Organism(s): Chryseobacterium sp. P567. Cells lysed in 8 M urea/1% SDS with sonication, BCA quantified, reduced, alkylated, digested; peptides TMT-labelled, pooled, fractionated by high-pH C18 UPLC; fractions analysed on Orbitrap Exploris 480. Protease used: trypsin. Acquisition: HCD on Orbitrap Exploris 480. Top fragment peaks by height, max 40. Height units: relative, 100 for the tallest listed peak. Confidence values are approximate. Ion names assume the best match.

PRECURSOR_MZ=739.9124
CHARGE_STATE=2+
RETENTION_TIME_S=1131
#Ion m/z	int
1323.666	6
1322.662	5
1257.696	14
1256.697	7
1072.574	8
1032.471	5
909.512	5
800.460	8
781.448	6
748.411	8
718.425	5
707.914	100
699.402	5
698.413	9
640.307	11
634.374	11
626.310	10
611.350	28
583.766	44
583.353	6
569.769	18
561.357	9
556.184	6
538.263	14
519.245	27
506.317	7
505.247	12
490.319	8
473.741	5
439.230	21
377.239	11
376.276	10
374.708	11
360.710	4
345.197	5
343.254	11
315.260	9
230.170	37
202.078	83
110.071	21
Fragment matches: y1 at 376.276 | y2 at 490.319 | y3 at 561.357 | y4 at 698.413 | b1 at 343.254 | b2 at 506.317 | b3 at 634.374 | y5-CH4SO at 781.448 | y6-CH4SO at 909.512 | y7-CH4SO at 1072.574 | a1 at 315.260 | prec-CH4SO++ at 707.914 | immonium H at 110.071 | whole tag at 230.170
Putative peptide: (tmt)-IYQM(ox)HANK(tmt) - 0.99
Modifications: a TMT 6/10/11-plex tag on the N-terminus, oxidation on M4 and a TMT 6/10/11-plex tag on K8
Chemical formula: C60[13C]8H109N15[15N]2O17S
Error: -1.0 ppm
Explained intensity: 40%
Cleavages seen: 7 of 7
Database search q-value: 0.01
Order taken from the database: none